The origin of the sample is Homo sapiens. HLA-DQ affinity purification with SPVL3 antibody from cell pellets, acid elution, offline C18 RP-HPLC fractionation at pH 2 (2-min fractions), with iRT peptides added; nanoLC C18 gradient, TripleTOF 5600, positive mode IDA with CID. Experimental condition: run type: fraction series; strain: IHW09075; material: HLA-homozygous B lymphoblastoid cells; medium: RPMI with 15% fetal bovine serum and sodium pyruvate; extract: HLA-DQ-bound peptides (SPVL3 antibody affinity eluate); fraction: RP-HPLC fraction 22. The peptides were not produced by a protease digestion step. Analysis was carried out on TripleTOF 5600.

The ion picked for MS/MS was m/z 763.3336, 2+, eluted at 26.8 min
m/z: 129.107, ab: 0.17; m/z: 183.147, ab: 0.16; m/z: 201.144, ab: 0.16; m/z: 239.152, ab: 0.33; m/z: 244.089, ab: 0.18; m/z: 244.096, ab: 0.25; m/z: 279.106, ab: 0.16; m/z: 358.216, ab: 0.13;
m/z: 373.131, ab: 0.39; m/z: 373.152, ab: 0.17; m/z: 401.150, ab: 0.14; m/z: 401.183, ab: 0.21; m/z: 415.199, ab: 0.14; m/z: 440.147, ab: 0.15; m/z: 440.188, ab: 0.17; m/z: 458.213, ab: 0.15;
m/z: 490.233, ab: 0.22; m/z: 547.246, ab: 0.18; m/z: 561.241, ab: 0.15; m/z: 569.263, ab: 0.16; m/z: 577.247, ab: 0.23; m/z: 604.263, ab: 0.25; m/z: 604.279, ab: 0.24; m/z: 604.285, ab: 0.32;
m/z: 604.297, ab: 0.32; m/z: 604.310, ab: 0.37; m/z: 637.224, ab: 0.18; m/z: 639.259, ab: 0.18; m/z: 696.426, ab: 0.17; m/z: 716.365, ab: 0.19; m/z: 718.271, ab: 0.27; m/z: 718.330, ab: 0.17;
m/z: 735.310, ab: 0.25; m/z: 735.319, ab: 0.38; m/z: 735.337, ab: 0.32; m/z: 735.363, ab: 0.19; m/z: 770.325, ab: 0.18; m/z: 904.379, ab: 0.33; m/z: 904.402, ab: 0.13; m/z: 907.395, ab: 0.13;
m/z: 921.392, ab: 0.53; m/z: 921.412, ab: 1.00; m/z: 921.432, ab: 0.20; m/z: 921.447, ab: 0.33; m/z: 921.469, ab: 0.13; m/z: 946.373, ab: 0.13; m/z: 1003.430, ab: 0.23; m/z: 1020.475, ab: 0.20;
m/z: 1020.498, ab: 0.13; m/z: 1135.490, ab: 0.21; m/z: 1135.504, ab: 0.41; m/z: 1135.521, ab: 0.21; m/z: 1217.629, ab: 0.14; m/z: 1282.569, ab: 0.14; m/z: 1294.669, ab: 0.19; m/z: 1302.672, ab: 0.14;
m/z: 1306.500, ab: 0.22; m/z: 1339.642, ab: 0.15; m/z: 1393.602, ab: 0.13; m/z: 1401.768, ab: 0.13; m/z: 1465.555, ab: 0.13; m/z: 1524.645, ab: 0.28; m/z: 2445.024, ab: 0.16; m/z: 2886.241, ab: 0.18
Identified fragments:
244.096 → b(3)
373.152 → b(4)-H2O
401.183 → int(DVW)
415.199 → y(4)-H2O
547.246 → y(5)
604.279 → y(6)
718.271 → y(7)-NH3
735.319 → y(7)
904.379 → b(8)-H2O
921.392 → y(8)
1003.430 → y(9)-NH3
1020.475 → y(9)
1135.490 → y(10)
1282.569 → y(11)
1393.602 → b(13)
Proposed peptides: {"DAGFDVWMGNSRGN": "99%"}
Elemental formula: C64H92N20O22S | Monoisotopic mass: 1524.6416 Da | Mass error: +7.3 ppm | Matched intensity: 25% | Backbone bonds with an ion: 8 of 13 | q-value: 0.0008 | Residues the ladder does not order: D1-G3, N10-G13